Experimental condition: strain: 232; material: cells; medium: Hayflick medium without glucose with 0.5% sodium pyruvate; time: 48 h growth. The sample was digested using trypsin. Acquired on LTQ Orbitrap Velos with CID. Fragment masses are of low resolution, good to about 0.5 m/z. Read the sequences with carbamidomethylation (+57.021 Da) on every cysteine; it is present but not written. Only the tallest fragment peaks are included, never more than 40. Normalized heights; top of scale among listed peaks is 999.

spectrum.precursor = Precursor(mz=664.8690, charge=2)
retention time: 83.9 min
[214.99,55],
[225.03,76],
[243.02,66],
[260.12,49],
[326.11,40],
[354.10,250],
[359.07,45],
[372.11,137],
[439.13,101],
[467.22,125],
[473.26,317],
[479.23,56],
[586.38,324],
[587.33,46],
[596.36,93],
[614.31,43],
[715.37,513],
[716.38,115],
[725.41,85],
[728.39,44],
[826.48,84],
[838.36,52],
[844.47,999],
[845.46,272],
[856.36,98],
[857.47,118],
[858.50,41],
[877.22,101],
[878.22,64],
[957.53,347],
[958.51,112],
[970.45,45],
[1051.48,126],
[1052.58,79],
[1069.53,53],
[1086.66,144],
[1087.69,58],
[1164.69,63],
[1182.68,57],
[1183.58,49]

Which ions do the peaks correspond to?
260.12: y2
473.26: y4
586.38: y5
715.37: y6
844.47: y7
957.53: y8
479.23: y8++
1086.66: y9
243.02: b2
372.11: b3
614.31: b5
856.36: b7
970.45: b8
826.48: y7-H2O
225.03: b2-H2O
354.10: b3-H2O
467.22: b4-H2O
596.36: b5-H2O
725.41: b6-H2O
838.36: b7-H2O
1051.48: b9-H2O
1164.69: b10-H2O
214.99: a2
587.33: y5 13C
716.38: y6 13C
845.46: y7 13C
958.51: y8 13C
1087.69: y9 13C

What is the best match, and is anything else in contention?
ELEIEELNVIK, probability 0.99

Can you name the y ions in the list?
y2, y4, y5, y6, y7, y8 and y9.

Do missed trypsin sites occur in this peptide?
Zero missed sites.

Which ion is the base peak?
For m/z 844.47, the assignment is y7: the last 7 residues (EELNVIK), charge 1+.